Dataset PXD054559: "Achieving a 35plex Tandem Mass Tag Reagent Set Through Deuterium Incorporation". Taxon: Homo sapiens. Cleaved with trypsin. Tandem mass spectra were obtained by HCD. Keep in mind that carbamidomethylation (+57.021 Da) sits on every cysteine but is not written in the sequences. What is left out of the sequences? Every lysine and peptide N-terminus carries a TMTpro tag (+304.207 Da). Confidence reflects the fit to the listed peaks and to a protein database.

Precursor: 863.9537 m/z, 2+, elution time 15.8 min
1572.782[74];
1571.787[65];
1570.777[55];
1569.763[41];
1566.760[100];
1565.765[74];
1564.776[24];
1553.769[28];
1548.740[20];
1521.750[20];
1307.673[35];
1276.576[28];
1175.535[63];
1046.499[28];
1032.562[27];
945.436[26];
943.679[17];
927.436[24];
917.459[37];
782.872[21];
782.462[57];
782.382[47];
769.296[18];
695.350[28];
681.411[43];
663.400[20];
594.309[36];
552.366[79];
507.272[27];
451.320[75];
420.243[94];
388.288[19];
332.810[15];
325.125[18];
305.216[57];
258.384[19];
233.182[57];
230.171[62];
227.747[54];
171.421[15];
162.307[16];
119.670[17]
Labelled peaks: 451.320 = y_1 | 552.366 = y_2 | 681.411 = y_3 | 782.462 = y_4 | 1032.562 = y_6 | 1307.673 = y_9 | 420.243 = b_1 | 507.272 = b_2 | 594.309 = b_3 | 695.350 = b_4 | 782.382 = b_5 | 945.436 = b_6 | 1046.499 = b_7 | 1175.535 = b_8 | 1276.576 = b_9 | 663.400 = y_3-H2O | 927.436 = b_6-H2O | 917.459 = a_6 | 305.216 = whole tag
Proposed peptide: DSSTSYTETK, probability 99%
Modifications: only the fixed ones
Formula: C61[13C]14H121N13[15N]4O28
Mass error: +0.6 ppm
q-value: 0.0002
Taxon: Homo sapiens